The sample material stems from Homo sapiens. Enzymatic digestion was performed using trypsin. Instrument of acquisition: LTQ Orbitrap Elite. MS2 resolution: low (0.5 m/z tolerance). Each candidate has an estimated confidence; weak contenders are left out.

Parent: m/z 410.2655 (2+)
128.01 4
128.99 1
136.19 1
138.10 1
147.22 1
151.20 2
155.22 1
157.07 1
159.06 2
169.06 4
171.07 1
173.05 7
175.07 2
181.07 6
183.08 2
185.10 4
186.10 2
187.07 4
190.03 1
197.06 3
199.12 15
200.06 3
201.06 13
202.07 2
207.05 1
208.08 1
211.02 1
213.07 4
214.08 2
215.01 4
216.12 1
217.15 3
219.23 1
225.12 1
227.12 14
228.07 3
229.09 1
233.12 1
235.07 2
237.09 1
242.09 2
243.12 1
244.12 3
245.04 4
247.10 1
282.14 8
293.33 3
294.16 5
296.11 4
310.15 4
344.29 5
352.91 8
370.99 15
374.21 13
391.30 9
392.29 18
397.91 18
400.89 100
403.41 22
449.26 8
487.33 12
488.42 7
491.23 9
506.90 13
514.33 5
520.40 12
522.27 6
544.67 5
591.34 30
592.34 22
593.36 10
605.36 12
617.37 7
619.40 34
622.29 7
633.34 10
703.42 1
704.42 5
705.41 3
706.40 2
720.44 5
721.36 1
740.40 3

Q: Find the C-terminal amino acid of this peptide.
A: Lysine, K.

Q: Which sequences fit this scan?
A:
- VTVAGLAGK[+4.0251] - 0.99

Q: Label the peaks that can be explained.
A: 392.29: y4, 449.26: y5 +G, 520.40: y6 +A, 619.40: y7 +V, 310.15: y7 2+, 720.44: y8 +T, 201.06: b2 +VT, 374.21: y4-H2O, 282.14: b3-H2O, 173.05: a2, 400.89: precursor-H2O 2+, 721.36: y8 isotope

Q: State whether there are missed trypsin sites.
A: None were missed.

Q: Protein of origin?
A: Parkinson disease protein 7 (PARK7, Q99497), residues 33 to 41.

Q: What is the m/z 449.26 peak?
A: m/z 449.26 is labelled y5, which refers to the last 5 residues (GLAGK), charge 1+.

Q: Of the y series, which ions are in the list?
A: y4, y5, y6, y7 and y8.